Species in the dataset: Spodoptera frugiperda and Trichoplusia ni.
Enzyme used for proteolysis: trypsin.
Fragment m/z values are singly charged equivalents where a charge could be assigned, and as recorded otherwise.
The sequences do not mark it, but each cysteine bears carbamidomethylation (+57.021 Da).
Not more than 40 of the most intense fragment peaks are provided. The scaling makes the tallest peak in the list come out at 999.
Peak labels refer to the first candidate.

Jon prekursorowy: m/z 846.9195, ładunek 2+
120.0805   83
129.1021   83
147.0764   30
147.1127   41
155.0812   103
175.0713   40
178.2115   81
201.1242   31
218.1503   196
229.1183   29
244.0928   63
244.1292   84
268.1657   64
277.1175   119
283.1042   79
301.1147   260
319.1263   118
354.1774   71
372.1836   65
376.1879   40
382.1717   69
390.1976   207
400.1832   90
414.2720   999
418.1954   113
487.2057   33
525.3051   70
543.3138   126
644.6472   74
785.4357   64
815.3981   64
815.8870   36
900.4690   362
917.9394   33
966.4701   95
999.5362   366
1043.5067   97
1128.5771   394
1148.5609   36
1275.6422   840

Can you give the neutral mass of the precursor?
With 1.00728 as the proton mass, (m/z − 1.00728) × 2 = 1691.824 Da.

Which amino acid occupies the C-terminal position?
Lysine, symbol K.

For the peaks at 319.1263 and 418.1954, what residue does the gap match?
Gap of 99.0691 observed, consistent with residue mass 99.0684 for valine (V).

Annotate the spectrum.
- immonium F, 120.0805
- y1-H2O, 129.1021
- a2, 147.0764
- y1, 147.1127
- b2, 175.0713
- y2-NH3, 201.1242
- y2, 218.1503
- int. EV, 229.1183
- b3-H2O, 244.0928
- int. SGV, 244.1292
- int. PVA, 268.1657
- int. FE, 277.1175
- b4-H2O, 301.1147
- b4, 319.1263
- int. VFE, 376.1879
- a5, 390.1976
- b5-H2O, 400.1832
- y4, 414.2720
- b5, 418.1954
- int. DELE, 487.2057
- y5-H2O, 525.3051
- y5, 543.3138
- y7, 785.4357
- y8, 900.4690
- y9, 999.5362
- y10, 1128.5771
- y11, 1275.6422

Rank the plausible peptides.
SSSGVFEVDELEPVAK - 0.99

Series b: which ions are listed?
b2, b4 and b5.

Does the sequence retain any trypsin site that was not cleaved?
No, none.